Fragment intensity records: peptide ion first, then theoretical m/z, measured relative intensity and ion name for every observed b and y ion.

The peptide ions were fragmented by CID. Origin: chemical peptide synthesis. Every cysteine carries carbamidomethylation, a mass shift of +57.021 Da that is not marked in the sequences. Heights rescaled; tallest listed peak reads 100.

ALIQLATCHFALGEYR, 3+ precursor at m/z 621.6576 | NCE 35
```text
175.119 : 0.13 y1
185.128 : 3.59 b2
234.116 : 0.27 y3(2+)
298.213 : 9.34 b3
319.169 : 1.55 y5(2+)
338.182 : 9.25 y2
354.687 : 0.43 y6(2+)
426.271 : 7.17 b4
428.222 : 1.02 y7(2+)
467.225 : 2.30 y3
496.751 : 8.02 y8(2+)
504.768 : 3.35 b9(2+)
524.246 : 21.49 y4
539.355 : 17.46 b5
576.766 : 25.28 y9(2+)
578.303 : 9.56 b10(2+)
610.392 : 18.79 b6
613.821 : 7.69 b11(2+)
627.290 : 11.64 y10(2+)
637.330 : 18.59 y5
662.809 : 82.60 y11(2+)
670.363 : 18.33 b12(2+)
698.874 : 2.86 b13(2+)
708.367 : 9.96 y6
711.440 : 7.16 b7
719.351 : 72.33 y12(2+)
763.395 : 4.27 b14(2+)
783.380 : 100.00 y13(2+)
839.922 : 95.82 y14(2+)
855.436 : 6.04 y7
871.471 : 1.52 b8
896.464 : 1.28 y15(2+)
992.495 : 1.62 y8
1008.530 : 1.22 b9
1152.526 : 0.16 y9
1155.598 : 0.44 b10
1226.635 : 2.02 b11
1253.573 : 0.13 y10
1324.610 : 0.08 y11
1339.719 : 0.02 b12
```

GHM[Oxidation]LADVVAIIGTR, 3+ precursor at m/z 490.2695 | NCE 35
```text
167.098 : 0.03 y3(2+)
171.565 : 0.96 b3(2+)
175.119 : 2.30 y1
195.088 : 0.51 b2
223.640 : 1.10 y4(2+)
228.107 : 0.73 b4(2+)
276.167 : 11.24 y2
280.182 : 4.05 y5(2+)
315.700 : 13.79 y6(2+)
321.139 : 0.22 b6(2+)
333.188 : 87.40 y3
342.123 : 0.68 b3
365.235 : 3.68 y7(2+)
370.673 : 3.67 b7(2+)
414.769 : 4.46 y8(2+)
420.208 : 22.19 b8(2+)
446.272 : 32.69 y4
455.726 : 29.42 b9(2+)
472.282 : 20.58 y9(2+)
512.268 : 46.14 b10(2+)
526.244 : 0.87 b5
559.356 : 17.88 y5
564.343 : 0.93 y11(2+)
568.810 : 100.00 b11(2+)
597.321 : 31.32 b12(2+)
630.393 : 14.79 y6
641.271 : 2.29 b6
647.845 : 8.37 b13(2+)
706.390 : 0.65 y13(2+)
729.462 : 1.84 y7
740.340 : 3.96 b7
828.530 : 0.04 y8
839.408 : 4.22 b8
910.445 : 5.65 b9
943.557 : 0.04 y9
1023.529 : 3.32 b10
1127.678 : 0.04 y11
1193.635 : 0.09 b12
```

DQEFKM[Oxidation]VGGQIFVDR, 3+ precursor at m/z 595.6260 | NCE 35
```text
175.119 : 1.38 y1
195.111 : 0.12 y3(2+)
244.093 : 8.74 b2
268.645 : 0.80 y4(2+)
290.146 : 4.81 y2
324.653 : 0.13 b5(2+)
325.187 : 3.12 y5(2+)
373.135 : 6.27 b3
389.214 : 20.57 y3
389.216 : 20.57 y6(2+)
398.171 : 1.38 b6(2+)
417.727 : 4.02 y7(2+)
446.238 : 3.20 y8(2+)
447.705 : 5.22 b7(2+)
476.216 : 7.97 b8(2+)
495.772 : 4.47 y9(2+)
504.726 : 4.90 b9(2+)
520.204 : 6.41 b4
536.283 : 100.00 y4
568.756 : 67.63 b10(2+)
569.290 : 67.63 y10(2+)
625.298 : 91.99 b11(2+)
633.337 : 10.03 y11(2+)
648.299 : 2.55 b5
649.367 : 38.53 y5
698.832 : 12.98 b12(2+)
706.871 : 11.56 y12(2+)
748.366 : 7.91 b13(2+)
771.393 : 46.12 y13(2+)
777.425 : 5.76 y6
795.334 : 5.19 b6
805.880 : 2.08 b14(2+)
834.447 : 8.98 y7
835.422 : 4.07 y14(2+)
891.468 : 9.62 y8
894.403 : 8.50 b7
951.424 : 5.79 b8
990.537 : 1.29 y9
1008.445 : 4.82 b9
1136.504 : 5.16 b10
1137.572 : 2.59 y10
1249.588 : 0.45 b11
1265.667 : 0.03 y11
1396.657 : 0.01 b12
```

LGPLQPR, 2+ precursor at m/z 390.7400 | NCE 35
```text
171.113 : 1.98 b2
175.119 : 0.57 y1
257.161 : 0.09 y4(2+)
268.166 : 0.98 b3
272.172 : 11.24 y2
305.687 : 100.00 y5(2+)
334.198 : 12.87 y6(2+)
381.250 : 3.10 b4
400.230 : 7.93 y3
509.308 : 6.12 b5
513.314 : 3.43 y4
606.361 : 0.16 b6
610.367 : 8.21 y5
667.389 : 5.80 y6
```

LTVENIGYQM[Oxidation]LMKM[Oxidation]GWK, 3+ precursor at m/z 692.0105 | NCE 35
```text
215.139 : 3.17 b2
269.128 : 0.28 y4(2+)
314.207 : 0.74 b3
333.176 : 0.26 y5(2+)
333.192 : 0.26 y2
390.214 : 0.43 y3
443.250 : 1.45 b4
455.238 : 0.25 y7(2+)
528.756 : 0.82 y8(2+)
537.249 : 0.55 y4
557.293 : 3.96 b5
670.377 : 3.14 b6
674.317 : 19.01 y10(2+)
702.827 : 14.92 y11(2+)
727.398 : 0.90 b7
759.369 : 5.06 y12(2+)
769.391 : 0.98 b13(2+)
796.384 : 0.76 y6
816.391 : 19.75 y13(2+)
842.909 : 0.54 b14(2+)
871.420 : 0.32 b15(2+)
880.912 : 35.55 y14(2+)
890.462 : 0.63 b8
909.469 : 0.53 y7
930.446 : 100.00 y15(2+)
964.459 : 1.39 b16(2+)
980.970 : 18.15 y16(2+)
1018.520 : 0.11 b9
1056.504 : 0.39 y8
1165.556 : 0.09 b10
1184.562 : 0.14 y9
1278.640 : 0.05 b11
1409.680 : 0.04 b12
1537.775 : 0.02 b13
```

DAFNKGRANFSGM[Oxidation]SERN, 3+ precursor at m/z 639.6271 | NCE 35
```text
187.071 : 1.69 b2
253.122 : 0.89 y4(2+)
289.162 : 15.71 y2
317.153 : 1.64 b6(2+)
326.640 : 1.22 y5(2+)
334.140 : 7.32 b3
355.150 : 2.49 y6(2+)
395.204 : 6.35 b7(2+)
398.666 : 0.74 y7(2+)
418.204 : 4.35 y3
448.183 : 5.49 b4
472.201 : 3.17 y8(2+)
505.237 : 16.21 y4
529.222 : 18.95 y9(2+)
561.278 : 13.02 b10(2+)
576.278 : 4.40 b5
604.794 : 11.48 b11(2+)
633.299 : 0.68 b6
633.305 : 0.68 b12(2+)
642.791 : 0.84 y11(2+)
652.272 : 5.07 y5
671.302 : 100.00 y12(2+)
706.822 : 4.57 b13(2+)
709.293 : 24.10 y6
735.349 : 52.93 y13(2+)
750.338 : 2.93 b14(2+)
789.400 : 4.59 b7
792.371 : 82.13 y14(2+)
796.325 : 24.96 y7
814.860 : 4.83 b15(2+)
860.437 : 3.13 b8
865.905 : 31.49 y15(2+)
892.910 : 3.37 b16(2+)
901.424 : 1.15 y16(2+)
943.394 : 6.34 y8
974.480 : 3.24 b9
1057.437 : 1.84 y9
1121.549 : 1.78 b10
1128.474 : 1.91 y10
1208.581 : 0.38 b11
1265.602 : 0.42 b12
1284.575 : 0.11 y11
1412.638 : 0.03 b13
```